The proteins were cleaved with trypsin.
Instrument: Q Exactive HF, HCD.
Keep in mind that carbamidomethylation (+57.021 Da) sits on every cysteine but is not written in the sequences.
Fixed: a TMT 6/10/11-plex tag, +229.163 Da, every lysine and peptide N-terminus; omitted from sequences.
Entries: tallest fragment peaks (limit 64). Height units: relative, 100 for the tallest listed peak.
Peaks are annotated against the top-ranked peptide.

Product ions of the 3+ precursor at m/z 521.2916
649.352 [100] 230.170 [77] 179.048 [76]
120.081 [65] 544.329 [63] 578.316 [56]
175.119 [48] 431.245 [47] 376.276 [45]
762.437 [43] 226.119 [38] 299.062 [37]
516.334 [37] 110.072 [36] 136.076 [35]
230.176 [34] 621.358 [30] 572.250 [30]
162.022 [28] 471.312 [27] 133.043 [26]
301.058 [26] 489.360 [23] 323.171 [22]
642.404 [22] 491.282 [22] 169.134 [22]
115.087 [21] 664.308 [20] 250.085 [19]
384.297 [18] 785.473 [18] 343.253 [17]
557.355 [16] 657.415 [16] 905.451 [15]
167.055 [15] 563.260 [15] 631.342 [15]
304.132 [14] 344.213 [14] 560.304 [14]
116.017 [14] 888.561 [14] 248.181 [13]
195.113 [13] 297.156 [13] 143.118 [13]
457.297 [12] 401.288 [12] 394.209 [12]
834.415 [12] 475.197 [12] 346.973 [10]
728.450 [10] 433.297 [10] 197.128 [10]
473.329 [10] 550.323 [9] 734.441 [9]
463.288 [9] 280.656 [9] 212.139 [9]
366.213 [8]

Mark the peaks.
{"y1 +R": 175.12, "y5": 563.26, "y6 +T": 664.31, "y8 +GI": 834.42, "y9 +A": 905.45, "b2 +SN": 431.25, "b3 +I": 544.33, "b4 +I": 657.42, "b5 +A": 728.45, "b6 +G": 785.47, "a3": 516.33, "whole tag": 230.17}

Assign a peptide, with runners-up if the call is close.
SNIIAGITGMAER
Conf.: 99%
Next best: n/a

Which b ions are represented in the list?
b2, b3, b4, b5 and b6.

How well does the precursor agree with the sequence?
The calculated m/z equals 521.2905; accordingly, the error equals +2.1 ppm.

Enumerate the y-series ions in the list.
y1, y5, y6, y8 and y9.

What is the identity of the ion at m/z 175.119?
Peak at m/z 175.119, assigned y1: the last residue (R), charge 1+.